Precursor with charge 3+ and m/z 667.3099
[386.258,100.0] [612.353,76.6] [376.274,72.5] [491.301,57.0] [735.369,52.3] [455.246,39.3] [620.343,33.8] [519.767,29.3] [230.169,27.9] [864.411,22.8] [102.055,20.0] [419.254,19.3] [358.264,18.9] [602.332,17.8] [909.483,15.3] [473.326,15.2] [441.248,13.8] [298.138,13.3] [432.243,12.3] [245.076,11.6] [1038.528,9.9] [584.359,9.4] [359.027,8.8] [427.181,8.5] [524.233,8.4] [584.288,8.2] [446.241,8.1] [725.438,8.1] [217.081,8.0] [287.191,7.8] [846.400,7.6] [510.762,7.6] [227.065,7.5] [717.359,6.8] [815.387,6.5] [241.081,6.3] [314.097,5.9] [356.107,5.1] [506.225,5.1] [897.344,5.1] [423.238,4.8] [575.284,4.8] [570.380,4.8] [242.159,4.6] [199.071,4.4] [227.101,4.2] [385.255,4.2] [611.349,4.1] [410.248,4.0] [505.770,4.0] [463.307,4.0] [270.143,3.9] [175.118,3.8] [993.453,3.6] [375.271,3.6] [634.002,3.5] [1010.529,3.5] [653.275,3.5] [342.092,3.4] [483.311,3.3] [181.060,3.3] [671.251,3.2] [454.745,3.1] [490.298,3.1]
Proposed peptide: (tmt)-GVPEIS(ph)DEEDEDK(tmt)
How sure: 99%
Other contenders: none
Modifications: a TMT 6/10/11-plex tag on the N-terminus, phosphorylation on S6 and a TMT 6/10/11-plex tag on K13; Molecular formula: C75[13C]8H133N16[15N]2O36P; Precursor mass error: +0.1 ppm; Bonds covered: 11 of 12; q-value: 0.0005
Fragment matches:
376.274: y1
491.301: y2
620.343: y3
735.369: y4
864.411: y5
993.453: y6
287.191: b1
386.258: b2
483.311: b3
612.353: b4
725.438: b5
602.332: y3-H2O
717.359: y4-H2O
846.400: y5-H2O
909.483: b7-H3PO4
1038.528: b8-H3PO4
358.264: a2
584.359: a4
217.081: int DE-CO
227.065: int DE-H2O
227.101: int PE
245.076: int DE
102.055: E immonium
230.169: tag ion

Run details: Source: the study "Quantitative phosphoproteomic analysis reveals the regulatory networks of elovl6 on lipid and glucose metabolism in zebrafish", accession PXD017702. The sample was sourced from Danio rerio. Experimental condition: material: liver; extract: IMAC phosphopeptide enrichment; tmt mix: wild type and elovl6 knockout livers. Protease for the digest: trypsin. These are HCD spectra acquired on Q Exactive Plus.